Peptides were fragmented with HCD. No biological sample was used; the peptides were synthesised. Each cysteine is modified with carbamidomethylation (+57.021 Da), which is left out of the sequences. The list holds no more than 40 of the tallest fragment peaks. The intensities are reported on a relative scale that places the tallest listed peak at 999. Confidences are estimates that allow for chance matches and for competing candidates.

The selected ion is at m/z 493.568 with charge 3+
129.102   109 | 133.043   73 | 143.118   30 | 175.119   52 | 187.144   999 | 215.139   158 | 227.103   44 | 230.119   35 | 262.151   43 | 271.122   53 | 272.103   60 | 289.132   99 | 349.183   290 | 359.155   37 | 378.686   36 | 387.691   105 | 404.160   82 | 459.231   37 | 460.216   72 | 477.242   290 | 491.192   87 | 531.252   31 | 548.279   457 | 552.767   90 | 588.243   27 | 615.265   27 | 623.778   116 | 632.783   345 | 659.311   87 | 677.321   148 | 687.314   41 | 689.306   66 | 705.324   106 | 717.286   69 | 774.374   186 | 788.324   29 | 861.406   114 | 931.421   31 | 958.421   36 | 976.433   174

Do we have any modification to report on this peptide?
No modifications to list.

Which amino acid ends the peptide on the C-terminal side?
Arginine, written R.

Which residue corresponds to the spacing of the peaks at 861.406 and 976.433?
The match is aspartate (D): gap 115.027, residue mass 115.027.

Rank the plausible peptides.
TLCKDSPEAQSSR
Match probability: 99%
Runners-up: none

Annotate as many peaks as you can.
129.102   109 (none) | 133.043   73 (Imm-C(cam)) | 143.118   30 (none) | 175.119   52 (y1) | 187.144   999 (a2) | 215.139   158 (b2) | 227.103   44 (PE internal) | 230.119   35 (y4-H2O++) | 262.151   43 (y2) | 271.122   53 (none) | 272.103   60 (none) | 289.132   99 (CK internal) | 349.183   290 (y3) | 359.155   37 (none) | 378.686   36 (y7-H2O++) | 387.691   105 (y7++) | 404.160   82 (CKD internal) | 459.231   37 (y4-H2O) | 460.216   72 (y4-NH3) | 477.242   290 (y4) | 491.192   87 (CKDS internal) | 531.252   31 (y5-NH3) | 548.279   457 (y5) | 552.767   90 (y10++) | 588.243   27 (none) | 615.265   27 (none) | 623.778   116 (y11-H2O++) | 632.783   345 (y11++) | 659.311   87 (y6-H2O) | 677.321   148 (y6) | 687.314   41 (b6-H2O) | 689.306   66 (none) | 705.324   106 (b6) | 717.286   69 (none) | 774.374   186 (y7) | 788.324   29 (none) | 861.406   114 (y8) | 931.421   31 (b8) | 958.421   36 (y9-H2O) | 976.433   174 (y9)